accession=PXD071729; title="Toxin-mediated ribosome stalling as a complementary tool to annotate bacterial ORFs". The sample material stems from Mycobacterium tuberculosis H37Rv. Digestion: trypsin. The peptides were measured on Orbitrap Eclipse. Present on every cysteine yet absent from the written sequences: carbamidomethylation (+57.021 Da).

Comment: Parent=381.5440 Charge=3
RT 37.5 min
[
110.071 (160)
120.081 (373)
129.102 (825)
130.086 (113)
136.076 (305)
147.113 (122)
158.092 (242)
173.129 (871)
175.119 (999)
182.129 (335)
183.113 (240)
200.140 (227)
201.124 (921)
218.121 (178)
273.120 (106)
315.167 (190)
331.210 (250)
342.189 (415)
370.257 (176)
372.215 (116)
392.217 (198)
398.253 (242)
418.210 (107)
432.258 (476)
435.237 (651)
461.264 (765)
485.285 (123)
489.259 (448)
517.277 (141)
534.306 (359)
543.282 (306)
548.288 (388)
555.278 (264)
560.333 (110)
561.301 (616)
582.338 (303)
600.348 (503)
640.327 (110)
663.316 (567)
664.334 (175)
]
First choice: DLAKDPATGVR
Estimated probability: 0.99
Close rivals: none
Modified residues: none
Precursor error: +0.9 ppm
Matched intensity: 32%
Bond coverage: 5 of 10
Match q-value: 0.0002
Source protein: D-amino-acid oxidase (dao, P9WP27)
Residues whose order the peaks leave open: D1-D5, G9-V10
Fragment matches:
- y1-NH3, 158.092
- y1, 175.119
- a2, 201.124
- internal AKD, 315.167
- y3, 331.210
- y4, 432.258
- y5-H2O, 485.285
- b5, 543.282
- y6-H2O, 582.338
- y6, 600.348
- b6, 640.327